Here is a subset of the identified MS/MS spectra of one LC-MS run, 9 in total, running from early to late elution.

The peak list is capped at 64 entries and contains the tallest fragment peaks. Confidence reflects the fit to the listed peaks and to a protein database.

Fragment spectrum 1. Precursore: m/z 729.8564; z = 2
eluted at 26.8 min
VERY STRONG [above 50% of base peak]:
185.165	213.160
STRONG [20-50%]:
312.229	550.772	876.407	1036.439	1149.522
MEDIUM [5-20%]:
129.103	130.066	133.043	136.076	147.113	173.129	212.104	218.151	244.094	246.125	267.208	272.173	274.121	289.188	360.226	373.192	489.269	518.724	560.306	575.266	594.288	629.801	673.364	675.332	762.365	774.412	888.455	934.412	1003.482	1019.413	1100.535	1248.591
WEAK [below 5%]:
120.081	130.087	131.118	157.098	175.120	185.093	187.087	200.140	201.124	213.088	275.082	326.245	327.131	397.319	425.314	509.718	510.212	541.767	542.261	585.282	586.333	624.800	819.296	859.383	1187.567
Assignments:
- y_1, 147.11
- y_8, 934.41
- y_11++, 629.80
- b_2, 201.12
- y_1-H2O, 129.10
- y_1-NH3, 130.09
- a_2, 173.13
Assignment: LSPNIDDNDLNTK
Match probability: 0.90

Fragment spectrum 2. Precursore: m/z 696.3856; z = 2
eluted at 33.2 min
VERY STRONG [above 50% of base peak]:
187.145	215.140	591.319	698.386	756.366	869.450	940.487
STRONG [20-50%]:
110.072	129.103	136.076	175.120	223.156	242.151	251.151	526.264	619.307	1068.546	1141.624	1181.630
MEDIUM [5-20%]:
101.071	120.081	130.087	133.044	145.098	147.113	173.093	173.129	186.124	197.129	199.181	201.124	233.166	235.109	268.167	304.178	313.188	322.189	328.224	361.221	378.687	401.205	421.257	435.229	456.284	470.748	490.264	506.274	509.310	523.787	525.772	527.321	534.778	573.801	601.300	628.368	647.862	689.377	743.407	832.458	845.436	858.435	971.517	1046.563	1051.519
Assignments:
- y_1, 175.12
- y_7, 743.41
- y_8, 858.44
- y_9, 971.52
- y_11, 1141.62
- b_2, 251.15
- b_3, 322.19
- b_4, 421.26
- b_3-H2O, 304.18
- a_2, 223.16
- immonium H, 110.07
Assignment: HIAVIDGVVPESR
Match probability: 0.90

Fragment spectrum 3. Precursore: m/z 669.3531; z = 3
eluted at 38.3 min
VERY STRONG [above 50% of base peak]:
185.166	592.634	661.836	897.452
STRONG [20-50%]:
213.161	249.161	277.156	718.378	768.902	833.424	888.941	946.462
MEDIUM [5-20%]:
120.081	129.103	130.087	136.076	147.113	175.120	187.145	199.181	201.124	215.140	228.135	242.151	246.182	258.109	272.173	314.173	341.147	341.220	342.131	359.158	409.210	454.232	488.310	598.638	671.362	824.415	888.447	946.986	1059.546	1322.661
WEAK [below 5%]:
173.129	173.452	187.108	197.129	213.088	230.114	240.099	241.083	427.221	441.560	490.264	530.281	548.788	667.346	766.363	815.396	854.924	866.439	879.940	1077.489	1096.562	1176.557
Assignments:
- y_1, 147.11
- y_2, 246.18
- y_4, 488.31
- y_9, 1096.56
- y_9++, 548.79
- y_11, 1322.66
- y_11++, 661.84
- y_12++, 718.38
- y_13++, 768.90
- y_14++, 833.42
- y_15++, 897.45
- y_15+++, 598.64
- y_16++, 946.99
- b_2, 213.16
- b_3, 341.22
- y_1-H2O, 129.10
- y_1-NH3, 130.09
- y_14-H2O++, 824.42
- y_15-H2O++, 888.45
- y_15-NH3++, 888.94
- b_14-H2O++, 815.40
- a_2, 185.17
- internal-TL-CO, 187.15
- internal-TL-H2O, 197.13
- internal-TL, 215.14
- internal-VQ, 228.14
- internal-QE-CO, 230.11
- internal-QE-H2O, 240.10
- internal-QE, 258.11
- internal-QET-H2O, 341.15
- internal-QET, 359.16
- internal-LPES, 427.22
- immonium Y, 136.08
Assignment: LVQETLPESSYRDEIVK
Match probability: 0.99

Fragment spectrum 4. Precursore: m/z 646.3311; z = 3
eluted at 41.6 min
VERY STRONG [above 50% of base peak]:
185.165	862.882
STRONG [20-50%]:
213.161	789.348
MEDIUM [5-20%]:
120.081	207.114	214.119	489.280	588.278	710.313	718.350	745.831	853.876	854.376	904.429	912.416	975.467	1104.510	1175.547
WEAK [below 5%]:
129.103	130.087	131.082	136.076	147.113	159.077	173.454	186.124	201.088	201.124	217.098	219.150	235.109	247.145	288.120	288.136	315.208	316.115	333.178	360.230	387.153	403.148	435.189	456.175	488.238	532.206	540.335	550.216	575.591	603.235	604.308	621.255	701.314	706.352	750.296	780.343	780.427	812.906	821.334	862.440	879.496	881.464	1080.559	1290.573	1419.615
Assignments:
- y_1, 147.11
- y_7, 780.43
- y_8, 879.50
- y_14++, 812.91
- y_15++, 862.44
- b_2, 214.12
- y_1-H2O, 129.10
- y_1-NH3, 130.09
- a_2, 186.12
- immonium F, 120.08
Assignment: VNVNTEC[Carbamidomethyl]QIVFADATKK
Match probability: 0.90

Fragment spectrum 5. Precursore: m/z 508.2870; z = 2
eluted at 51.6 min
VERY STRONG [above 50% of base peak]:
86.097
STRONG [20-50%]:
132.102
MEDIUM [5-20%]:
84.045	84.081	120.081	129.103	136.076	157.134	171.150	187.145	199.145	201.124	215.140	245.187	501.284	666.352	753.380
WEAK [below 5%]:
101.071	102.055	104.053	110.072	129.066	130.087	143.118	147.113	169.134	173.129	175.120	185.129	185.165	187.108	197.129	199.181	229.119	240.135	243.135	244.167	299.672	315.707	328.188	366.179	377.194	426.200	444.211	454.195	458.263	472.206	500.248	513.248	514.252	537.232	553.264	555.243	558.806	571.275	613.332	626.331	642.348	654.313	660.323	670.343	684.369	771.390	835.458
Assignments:
- y_1, 132.10
- y_2, 245.19
- b_2, 199.15
- b_3, 328.19
- b_5, 514.25
- b_6, 571.28
- b_7, 670.34
- b_8, 771.39
- b_6-H2O, 553.26
- b_8-H2O, 753.38
- a_2, 171.15
- a_7, 642.35
- internal-VT-CO, 173.13
- internal-TI-CO, 187.15
- internal-TI-H2O, 197.13
- internal-VT, 201.12
- internal-TI, 215.14
- internal-VE, 229.12
- immonium E-H2O, 84.05
- immonium L/I, 86.10
- immonium E, 102.06
Assignment: VVEGEGVTIL
Match probability: 0.99

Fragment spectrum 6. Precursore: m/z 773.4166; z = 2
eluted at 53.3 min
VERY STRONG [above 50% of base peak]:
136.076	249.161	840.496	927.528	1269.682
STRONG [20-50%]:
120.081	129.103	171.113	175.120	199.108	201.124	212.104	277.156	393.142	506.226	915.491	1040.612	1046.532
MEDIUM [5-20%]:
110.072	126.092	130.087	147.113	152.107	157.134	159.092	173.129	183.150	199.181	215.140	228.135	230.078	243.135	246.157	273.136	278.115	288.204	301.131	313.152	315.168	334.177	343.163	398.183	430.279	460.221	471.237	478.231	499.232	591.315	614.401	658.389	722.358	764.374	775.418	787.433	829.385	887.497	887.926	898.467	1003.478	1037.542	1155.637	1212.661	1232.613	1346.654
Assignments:
- y_1, 175.12
- y_2, 246.16
- y_4, 430.28
- y_6, 614.40
- y_8, 840.50
- y_9, 927.53
- y_10, 1040.61
- y_11, 1155.64
- y_12, 1212.66
- y_13, 1269.68
- b_2, 277.16
- b_3, 334.18
- b_5, 506.23
- b_10, 1003.48
- a_2, 249.16
- a_5, 478.23
- internal-IS-CO, 173.13
- internal-IS, 201.12
- internal-GGD, 230.08
- internal-YGG, 278.12
- internal-GGDI, 343.16
- internal-YGGD, 393.14
- immonium Y, 136.08
Assignment: IYGGDISPEAIAIAR
Match probability: 0.99

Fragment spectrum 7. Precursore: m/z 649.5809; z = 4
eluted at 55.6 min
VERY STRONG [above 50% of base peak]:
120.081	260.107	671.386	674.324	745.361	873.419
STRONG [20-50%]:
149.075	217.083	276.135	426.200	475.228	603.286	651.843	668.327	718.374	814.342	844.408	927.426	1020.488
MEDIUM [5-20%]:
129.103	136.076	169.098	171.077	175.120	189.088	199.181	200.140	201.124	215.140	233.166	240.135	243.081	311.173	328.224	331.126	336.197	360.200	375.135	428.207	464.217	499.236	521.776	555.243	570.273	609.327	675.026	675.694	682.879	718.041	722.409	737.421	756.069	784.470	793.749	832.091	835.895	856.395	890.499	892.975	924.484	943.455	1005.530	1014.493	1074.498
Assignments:
- y_1, 175.12
- y_7, 671.39
- y_7++, 336.20
- y_8, 784.47
- y_13++, 682.88
- y_19+++, 675.03
- y_20+++, 718.04
- y_22+++, 793.75
- y_23+++, 832.09
- b_2, 217.08
- b_3, 331.13
- b_4-H2O, 426.20
- b_5-H2O, 555.24
- a_2, 189.09
- y_20+++ 13C, 718.37
Assignment: TDNLEGMKENVIC[Carbamidomethyl]GHLIPAGTGLR
Match probability: 0.90
Probable second peptide in the scan: MQPAAADELFQAAQDNAR/3 at m/z 649.64, with b_2 260.11, y_3 360.20, y_4 475.23, b_5 499.24, b_6 570.27, y_5 603.29, y_6 674.32, y_7 745.36, b_8 814.34, y_8 873.42, b_9 927.43, y_9 1020.49, b_10 1074.50

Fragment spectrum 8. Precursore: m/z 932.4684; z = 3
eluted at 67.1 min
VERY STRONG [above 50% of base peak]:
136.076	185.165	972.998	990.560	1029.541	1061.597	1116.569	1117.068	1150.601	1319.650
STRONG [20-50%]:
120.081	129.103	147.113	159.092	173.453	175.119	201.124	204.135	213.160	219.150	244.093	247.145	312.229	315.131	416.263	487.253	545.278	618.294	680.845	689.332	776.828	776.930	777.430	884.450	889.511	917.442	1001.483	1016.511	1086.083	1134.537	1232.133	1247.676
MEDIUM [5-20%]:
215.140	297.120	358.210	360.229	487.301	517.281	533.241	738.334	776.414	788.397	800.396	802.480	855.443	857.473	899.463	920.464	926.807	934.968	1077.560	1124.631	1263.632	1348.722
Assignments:
- y_1, 147.11
- y_2, 204.14
- y_5, 487.25
- y_11, 1124.63
- y_14++, 777.43
- y_16++, 899.46
- y_17++, 973.00
- y_18++, 1029.54
- y_19++, 1086.08
- y_20++, 1150.60
- y_22+++, 855.44
- y_23+++, 884.45
- b_7, 738.33
- y_1-H2O, 129.10
- y_19-NH3++, 1077.56
- b_4-H2O, 315.13
- immonium F, 120.08
- immonium Y, 136.08
Assignment: GSSTYELIFEDC[Carbamidomethyl]RIPKDALLGPEGK
Match probability: 0.90
Probable second peptide in the scan: VLGGADTWATSTTIAGALR/2 at m/z 930.99, with y_1 175.12, b_2 213.16, y_4 416.26, y_5 487.30, b_8 800.40, y_8 802.48, y_9 889.51, y_10 990.56, y_11 1061.60, y_12 1247.68, y_13 1348.72

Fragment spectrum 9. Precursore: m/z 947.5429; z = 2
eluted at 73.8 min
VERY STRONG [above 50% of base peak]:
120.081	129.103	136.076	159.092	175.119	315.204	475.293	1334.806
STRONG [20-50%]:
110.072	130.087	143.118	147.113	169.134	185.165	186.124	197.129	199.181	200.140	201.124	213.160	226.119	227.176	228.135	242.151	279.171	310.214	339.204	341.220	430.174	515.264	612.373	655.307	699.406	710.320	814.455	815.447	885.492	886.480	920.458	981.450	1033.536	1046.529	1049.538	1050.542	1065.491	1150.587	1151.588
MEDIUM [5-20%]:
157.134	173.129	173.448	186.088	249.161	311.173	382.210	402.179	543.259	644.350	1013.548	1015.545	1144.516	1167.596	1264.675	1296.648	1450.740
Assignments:
- y_1, 147.11
- y_3, 315.20
- y_6, 612.37
- y_7, 699.41
- y_14, 1334.81
- b_3, 242.15
- y_1-H2O, 129.10
- y_1-NH3, 130.09
- y_2-H2O, 200.14
- y_2-NH3, 201.12
- b_6-NH3, 543.26
- a_2, 143.12
- internal-PAAA, 311.17
- immonium F, 120.08
Assignment: GIANGFPAAAVLISPSIPAK
Match probability: 0.90

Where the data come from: Conditions of this sample: organism: mouse cecal microbiota; treatment: 100% U-13C glucose labelling; medium: deoxygenated M9 medium with 0.3 g/L sodium thioglycolate; setting: anaerobic incubation. The digestion used trypsin. Spectra were recorded on Orbitrap Fusion Lumos using HCD fragmentation.